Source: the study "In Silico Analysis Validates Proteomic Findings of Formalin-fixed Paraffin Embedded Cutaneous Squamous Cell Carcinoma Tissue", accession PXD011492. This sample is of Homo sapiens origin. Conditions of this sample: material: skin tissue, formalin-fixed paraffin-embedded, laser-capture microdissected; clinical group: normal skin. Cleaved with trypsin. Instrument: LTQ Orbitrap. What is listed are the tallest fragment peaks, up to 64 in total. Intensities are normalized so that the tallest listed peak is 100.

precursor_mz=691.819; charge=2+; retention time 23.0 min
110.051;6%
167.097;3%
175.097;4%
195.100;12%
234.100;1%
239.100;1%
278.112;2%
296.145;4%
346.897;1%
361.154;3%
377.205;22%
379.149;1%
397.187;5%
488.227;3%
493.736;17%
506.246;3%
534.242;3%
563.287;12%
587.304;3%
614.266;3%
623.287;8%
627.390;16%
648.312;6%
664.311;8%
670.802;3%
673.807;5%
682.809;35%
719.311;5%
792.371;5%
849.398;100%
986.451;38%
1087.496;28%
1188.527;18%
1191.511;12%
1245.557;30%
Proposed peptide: HGTTHGQTADTTR, probability 0.99
Modifications: none | Calculated monoisotopic mass: 1381.6335 Da | Cleavages seen: 9 of 12 | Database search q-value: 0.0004 | Species: Homo sapiens
Fragment annotation: 377.21 -> y3+, 397.19 -> b4+, 493.74 -> y9++, 506.25 -> a5+, 534.24 -> b5+, 563.29 -> y5+, 623.29 -> y12++, 664.31 -> y6+, 682.81 -> precursor-H2O++, 719.31 -> b7+, 792.37 -> y7+, 849.40 -> y8+, 986.45 -> y9+, 1087.50 -> y10+, 1188.53 -> y11+, 1191.51 -> b12-NH3+, 1245.56 -> y12+